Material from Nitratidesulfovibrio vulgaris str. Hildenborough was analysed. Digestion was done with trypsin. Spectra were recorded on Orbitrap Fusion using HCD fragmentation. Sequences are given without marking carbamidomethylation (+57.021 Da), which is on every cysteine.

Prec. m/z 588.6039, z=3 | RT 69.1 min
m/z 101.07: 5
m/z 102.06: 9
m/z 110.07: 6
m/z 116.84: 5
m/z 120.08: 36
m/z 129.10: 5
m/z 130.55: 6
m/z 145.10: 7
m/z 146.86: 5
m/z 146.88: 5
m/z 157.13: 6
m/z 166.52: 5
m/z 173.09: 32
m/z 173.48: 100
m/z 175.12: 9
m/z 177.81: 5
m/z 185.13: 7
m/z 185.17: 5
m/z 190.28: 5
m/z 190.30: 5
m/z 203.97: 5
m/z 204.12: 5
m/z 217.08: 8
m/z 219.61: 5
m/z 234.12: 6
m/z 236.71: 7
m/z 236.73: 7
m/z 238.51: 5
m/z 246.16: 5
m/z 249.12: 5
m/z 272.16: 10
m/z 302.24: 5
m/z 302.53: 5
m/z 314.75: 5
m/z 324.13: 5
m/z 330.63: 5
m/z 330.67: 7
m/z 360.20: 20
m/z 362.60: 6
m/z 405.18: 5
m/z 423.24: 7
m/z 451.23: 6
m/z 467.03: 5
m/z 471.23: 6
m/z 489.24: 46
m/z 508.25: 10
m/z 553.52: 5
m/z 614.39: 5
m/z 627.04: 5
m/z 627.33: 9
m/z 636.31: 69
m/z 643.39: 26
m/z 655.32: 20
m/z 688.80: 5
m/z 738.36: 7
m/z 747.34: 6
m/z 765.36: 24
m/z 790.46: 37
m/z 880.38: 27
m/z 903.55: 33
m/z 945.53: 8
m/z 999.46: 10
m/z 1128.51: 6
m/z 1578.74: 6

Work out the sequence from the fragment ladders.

For the precursor at m/z 588.6039 in charge state 3+, the neutral mass is 1762.790 Da.

Beginning at water plus a proton (19.018), read the y ions from the C-terminus:
y1 175.12: +156.10 = R
y2 246.16: +71.04 = A
y3 360.20: +114.04 = N
y4 489.24: +129.04 = E
y5 636.31: +147.07 = F
y6 765.36: +129.05 = E
y7 880.38: +115.02 = D
Last y ion to whole peptide (MH+): 883.42 = an open gap

b series, read from the N-terminus, beginning at a proton (1.007):
b2 185.13: +184.12 = a gap that could be A + L/I
b4 451.23: +266.10 = a gap that could be E + H
b5 508.25: +57.02 = G
b6 655.32: +147.07 = F
b? 999.46: +344.14 = an open gap
b? 1128.51: +129.05 = E

From b 655.32, y 880.38 and the neutral mass: 229.10 = a gap that could be Q + T

Together the steps give (184.12 Da)(266.10 Da)GF(229.10 Da)DEFENAR, with each open stretch written as its mass.

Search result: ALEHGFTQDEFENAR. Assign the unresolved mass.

Gap 184.12 -> AL (184.121)
Gap 266.10 -> EH (266.102)
Gap 229.10 -> TQ (229.106)
Calculated mass 1762.791 Da; observed 1762.790 Da.

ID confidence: high, 99%
Fragment matches: imm(Q) (101.07); imm(E) (102.06); imm(H) (110.07); imm(F) (120.08); a2 (157.13); y1 (175.12); b2 (185.13); y2 (246.16); int FT (249.12); int EHG (324.13); y3 (360.20); a4 (423.24); b4 (451.23); y4-H2O (471.23); y4 (489.24); b5 (508.25); y5 (636.31); b6 (655.32); b7-H2O (738.36); y6-H2O (747.34); y6 (765.36); y7 (880.38); b9 (999.46); b10 (1128.51)
Probable co-eluting peptide: TAVIFINQIR (2+, m/z 587.85): b2 (173.09); b3 (272.16); y5 (643.39); y6 (790.46); y7 (903.55)